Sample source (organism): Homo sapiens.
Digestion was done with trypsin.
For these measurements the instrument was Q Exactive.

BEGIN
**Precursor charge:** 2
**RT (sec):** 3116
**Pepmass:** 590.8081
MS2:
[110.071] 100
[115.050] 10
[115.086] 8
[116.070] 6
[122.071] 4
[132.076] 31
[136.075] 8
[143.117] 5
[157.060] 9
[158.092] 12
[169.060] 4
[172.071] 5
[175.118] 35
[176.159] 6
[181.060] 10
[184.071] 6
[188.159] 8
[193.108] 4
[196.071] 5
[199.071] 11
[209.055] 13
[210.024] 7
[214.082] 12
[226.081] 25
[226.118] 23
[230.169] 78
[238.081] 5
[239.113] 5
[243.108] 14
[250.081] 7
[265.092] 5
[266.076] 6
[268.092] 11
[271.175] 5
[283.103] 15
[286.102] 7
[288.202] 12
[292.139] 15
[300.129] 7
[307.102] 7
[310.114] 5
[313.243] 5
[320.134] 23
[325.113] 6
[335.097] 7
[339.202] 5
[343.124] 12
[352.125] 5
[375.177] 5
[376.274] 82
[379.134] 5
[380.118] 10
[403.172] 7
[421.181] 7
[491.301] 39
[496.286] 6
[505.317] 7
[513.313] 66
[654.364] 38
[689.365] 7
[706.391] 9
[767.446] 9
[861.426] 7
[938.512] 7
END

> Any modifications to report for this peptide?
Yes. Modification list: a TMT 6/10/11-plex tag on K8.

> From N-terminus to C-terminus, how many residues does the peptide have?
A total of 8 residues.

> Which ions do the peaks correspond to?
376.274 (y1), 491.301 (y2), 654.364 (y3), 767.446 (y4), 938.512 (y6), 243.108 (b2), 300.129 (b3), 226.081 (b2-17), 283.103 (b3-17), 136.075 (Imm-Y), 230.169 (cleaved tag)

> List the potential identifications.
NQGNLYDK(tmt)
Probability correct: 0.90
Other candidates: none found

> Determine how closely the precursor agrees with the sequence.
The m/z should be 590.8116 in theory, so the error is -6.0 ppm.

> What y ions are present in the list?
y1, y2, y3, y4 and y6.

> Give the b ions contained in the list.
b2 and b3.

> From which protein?
Dolichyl-diphosphooligosaccharide--protein glycosyltransferase subunit STT3B (STT3B, Q8TCJ2), residues 506 to 513.